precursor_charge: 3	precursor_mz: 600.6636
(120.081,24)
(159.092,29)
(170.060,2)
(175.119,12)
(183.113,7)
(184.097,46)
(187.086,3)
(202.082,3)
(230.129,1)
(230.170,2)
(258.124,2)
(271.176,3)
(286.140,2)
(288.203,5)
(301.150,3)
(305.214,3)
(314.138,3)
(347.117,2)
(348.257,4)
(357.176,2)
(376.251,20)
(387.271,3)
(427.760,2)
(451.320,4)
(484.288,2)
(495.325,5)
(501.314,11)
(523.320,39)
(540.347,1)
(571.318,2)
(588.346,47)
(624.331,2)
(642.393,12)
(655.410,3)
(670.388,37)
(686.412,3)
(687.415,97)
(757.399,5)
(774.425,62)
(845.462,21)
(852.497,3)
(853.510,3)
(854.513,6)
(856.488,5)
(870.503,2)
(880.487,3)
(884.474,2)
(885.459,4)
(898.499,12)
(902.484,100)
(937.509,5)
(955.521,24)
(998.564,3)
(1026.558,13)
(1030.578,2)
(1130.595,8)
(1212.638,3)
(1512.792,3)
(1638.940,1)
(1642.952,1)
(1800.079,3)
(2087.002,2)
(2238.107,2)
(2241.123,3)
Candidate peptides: {"[TMTpro]-AFFK[Succinyl]GAWSNVLR": "90%"}
Modified residues: a TMTpro tag on the N-terminus and succinylation on K4 | Molecular formula: C79[13C]7H127N19[15N]2O21 | Calculated mass: 1798.9691 Da | Share of listed intensity explained: 72% | Order taken from the database: none
Fragment assignments:
y8: 902.484
y6: 774.425
y5: 588.346
b2: 523.320
b3: 670.388
imm W: 159.092
imm F: 120.081
b5: 955.521
y7: 845.462
b1: 376.251
b6: 1026.558
a3: 642.393
y1: 175.119
b4: 898.499
y4: 501.314
y9: 1130.595
y6-NH3: 757.399
y2: 288.203
a2: 495.325
b5-H2O: 937.509
a1: 348.257
y8-NH3: 885.459
int(SNV): 301.150
y3: 387.271
tag ion: 305.214
a6: 998.564
b10: 1512.792
b7: 1212.638
int(SN): 202.082
b4-H2O: 880.487
y2-NH3: 271.176
int(K[Succinyl]G): 286.140
a4: 870.503
y8-H2O: 884.474
int(K[Succinyl]GA): 357.176
y4-NH3: 484.288
y5-NH3: 571.318
int(AW): 258.124
int(AW-CO): 230.129

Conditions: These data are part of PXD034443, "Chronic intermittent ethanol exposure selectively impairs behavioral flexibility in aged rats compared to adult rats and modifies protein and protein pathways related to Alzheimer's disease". This sample is of Rattus norvegicus origin. Recorded for this sample: material: hippocampus; time: aged (70 weeks old at start); tmt mix: ethanol gavage and water gavage rats; fraction: 5. The protease used was trypsin. The instrument used was Q Exactive HF.